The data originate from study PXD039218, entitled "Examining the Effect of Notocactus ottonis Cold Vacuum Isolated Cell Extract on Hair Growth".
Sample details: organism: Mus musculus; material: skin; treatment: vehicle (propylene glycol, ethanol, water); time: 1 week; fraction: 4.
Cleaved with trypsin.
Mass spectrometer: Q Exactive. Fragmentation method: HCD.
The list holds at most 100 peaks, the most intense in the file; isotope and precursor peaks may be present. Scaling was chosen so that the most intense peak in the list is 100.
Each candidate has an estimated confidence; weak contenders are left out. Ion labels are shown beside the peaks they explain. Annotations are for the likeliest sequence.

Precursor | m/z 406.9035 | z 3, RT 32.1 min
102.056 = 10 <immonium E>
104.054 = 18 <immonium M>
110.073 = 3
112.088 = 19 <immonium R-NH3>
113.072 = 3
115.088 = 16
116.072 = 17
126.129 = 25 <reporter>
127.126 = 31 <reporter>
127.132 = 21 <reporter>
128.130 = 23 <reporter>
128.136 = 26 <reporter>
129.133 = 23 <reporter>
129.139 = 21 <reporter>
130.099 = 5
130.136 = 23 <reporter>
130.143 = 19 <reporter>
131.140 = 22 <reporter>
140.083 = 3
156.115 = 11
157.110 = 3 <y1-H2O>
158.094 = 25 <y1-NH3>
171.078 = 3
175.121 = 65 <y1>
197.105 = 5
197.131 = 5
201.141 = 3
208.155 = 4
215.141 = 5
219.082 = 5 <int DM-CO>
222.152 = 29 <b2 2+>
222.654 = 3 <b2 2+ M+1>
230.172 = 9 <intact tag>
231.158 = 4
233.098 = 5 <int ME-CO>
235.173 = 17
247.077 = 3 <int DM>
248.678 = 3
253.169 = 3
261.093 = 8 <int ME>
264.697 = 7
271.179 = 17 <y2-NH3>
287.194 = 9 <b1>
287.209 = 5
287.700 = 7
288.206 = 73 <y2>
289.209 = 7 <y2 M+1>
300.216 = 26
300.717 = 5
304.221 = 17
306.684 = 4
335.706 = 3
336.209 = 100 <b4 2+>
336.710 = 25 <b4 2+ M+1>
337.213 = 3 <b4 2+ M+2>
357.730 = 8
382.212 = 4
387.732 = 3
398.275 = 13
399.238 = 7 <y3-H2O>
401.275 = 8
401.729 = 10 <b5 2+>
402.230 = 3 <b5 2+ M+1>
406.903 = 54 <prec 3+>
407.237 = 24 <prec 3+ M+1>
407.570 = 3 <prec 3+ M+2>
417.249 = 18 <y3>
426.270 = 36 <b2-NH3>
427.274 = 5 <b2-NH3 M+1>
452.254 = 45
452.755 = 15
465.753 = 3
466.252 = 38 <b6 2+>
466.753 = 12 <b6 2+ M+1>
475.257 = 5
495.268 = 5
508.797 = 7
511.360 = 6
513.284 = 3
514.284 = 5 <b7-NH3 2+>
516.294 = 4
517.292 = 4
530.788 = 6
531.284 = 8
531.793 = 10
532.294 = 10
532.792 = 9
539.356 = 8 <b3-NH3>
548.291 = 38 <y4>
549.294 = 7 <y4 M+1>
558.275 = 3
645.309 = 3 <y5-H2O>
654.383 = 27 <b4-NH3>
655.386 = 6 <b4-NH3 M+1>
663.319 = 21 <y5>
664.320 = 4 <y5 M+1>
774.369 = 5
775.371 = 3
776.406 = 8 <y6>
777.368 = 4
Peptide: (tmt)-GRLDMELR
ID confidence: 0.99
Other possibilities: none
PTMs: a TMT 6/10/11-plex tag on the N-terminus | Molecular formula: C48[13C]4H92N15[15N]O15S | Calculated monoisotopic mass: 1217.6753 Da | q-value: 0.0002 | From protein: Keratin, type II cytoskeletal 79 (Krt79, Q8VED5) | Observed mass: 1217.689 Da